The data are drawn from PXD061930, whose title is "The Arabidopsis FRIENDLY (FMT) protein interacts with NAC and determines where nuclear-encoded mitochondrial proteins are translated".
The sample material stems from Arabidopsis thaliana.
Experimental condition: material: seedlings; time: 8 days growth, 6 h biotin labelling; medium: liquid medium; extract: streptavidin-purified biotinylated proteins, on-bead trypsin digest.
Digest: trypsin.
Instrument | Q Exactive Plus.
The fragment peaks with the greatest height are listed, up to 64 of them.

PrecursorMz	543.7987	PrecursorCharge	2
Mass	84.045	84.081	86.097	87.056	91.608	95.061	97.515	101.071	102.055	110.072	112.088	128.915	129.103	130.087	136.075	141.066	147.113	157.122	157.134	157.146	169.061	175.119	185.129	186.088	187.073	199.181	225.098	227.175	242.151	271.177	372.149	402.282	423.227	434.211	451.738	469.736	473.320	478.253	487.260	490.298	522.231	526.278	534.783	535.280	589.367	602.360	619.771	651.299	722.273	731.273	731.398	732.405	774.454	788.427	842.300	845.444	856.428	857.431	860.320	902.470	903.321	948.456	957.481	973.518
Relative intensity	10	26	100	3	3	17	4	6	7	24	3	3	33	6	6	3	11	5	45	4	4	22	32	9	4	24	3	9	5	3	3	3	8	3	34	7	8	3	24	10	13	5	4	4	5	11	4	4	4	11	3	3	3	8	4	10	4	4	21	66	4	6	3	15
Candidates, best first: {"LAGGGEEAVKR": "99%"}
Mods: none
Elemental formula: C45H79N15O16
Precursor mass error: -0.1 ppm
Intensity explained: 59%
Neutral mass: 1085.583 Da
Termini: one end was not made by the enzyme
What each peak is: 175.12: y1, 402.28: y3, 473.32: y4, 602.36: y5, 731.40: y6, 788.43: y7, 845.44: y8, 423.23: y8^2, 902.47: y9, 451.74: y9^2, 487.26: y10^2, 185.13: b2, 242.15: b3, 478.25: y10-H2O^2, 157.13: a2, 535.28: precursor-NH3^2, 169.06: internal GE-H2O, 186.09: internal AGG, 187.07: internal GE, 84.05: imm. E-H2O, 84.08: imm. K-NH3, 86.10: imm. L/I, 102.06: imm. E, 112.09: imm. R-NH3